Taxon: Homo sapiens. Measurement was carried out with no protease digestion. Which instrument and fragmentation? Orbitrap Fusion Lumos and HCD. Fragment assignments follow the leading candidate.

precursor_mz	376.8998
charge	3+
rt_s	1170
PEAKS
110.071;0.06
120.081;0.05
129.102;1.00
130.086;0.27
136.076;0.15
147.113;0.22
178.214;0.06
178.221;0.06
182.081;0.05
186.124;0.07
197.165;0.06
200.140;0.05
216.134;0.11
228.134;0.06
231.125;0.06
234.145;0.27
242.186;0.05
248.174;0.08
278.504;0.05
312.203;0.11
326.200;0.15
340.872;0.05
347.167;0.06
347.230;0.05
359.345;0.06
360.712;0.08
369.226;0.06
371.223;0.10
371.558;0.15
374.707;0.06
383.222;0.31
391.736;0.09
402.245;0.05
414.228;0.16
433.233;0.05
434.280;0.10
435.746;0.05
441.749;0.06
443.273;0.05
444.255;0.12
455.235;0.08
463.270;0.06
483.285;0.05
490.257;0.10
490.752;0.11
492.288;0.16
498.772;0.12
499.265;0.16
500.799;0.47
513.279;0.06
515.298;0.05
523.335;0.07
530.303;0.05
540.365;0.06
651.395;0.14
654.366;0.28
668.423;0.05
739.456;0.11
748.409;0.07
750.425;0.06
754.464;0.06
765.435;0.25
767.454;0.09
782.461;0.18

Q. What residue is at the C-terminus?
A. K = lysine.

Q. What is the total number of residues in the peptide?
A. Peptide length = 10 residues.

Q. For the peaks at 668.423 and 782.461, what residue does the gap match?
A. Subtraction gives 114.038, which matches the residue mass of asparagine (N) (114.043).

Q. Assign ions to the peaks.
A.
  129.102 y1-H2O
  500.799 y9²⁺
  383.222 b7-NH3²⁺
  130.086 y1-NH3
  234.145 y2
  765.435 b7-NH3
  147.113 y1
  782.461 b7
  492.288 y9-NH3²⁺
  326.200 b6-NH3²⁺
  651.395 b6-NH3
  444.255 y8²⁺
  216.134 y2-H2O
  371.223 parent-NH3³⁺
  391.736 b7²⁺
  523.335 b5-NH3
  228.134 NI internal
  754.464 a7
  540.365 b5
  200.140 NI-CO internal
  435.746 y8-NH3²⁺
  668.423 b6
  483.285 b9-NH3²⁺
  347.230 y3
  242.186 b2

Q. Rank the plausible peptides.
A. KIRAAQNISK (0.99)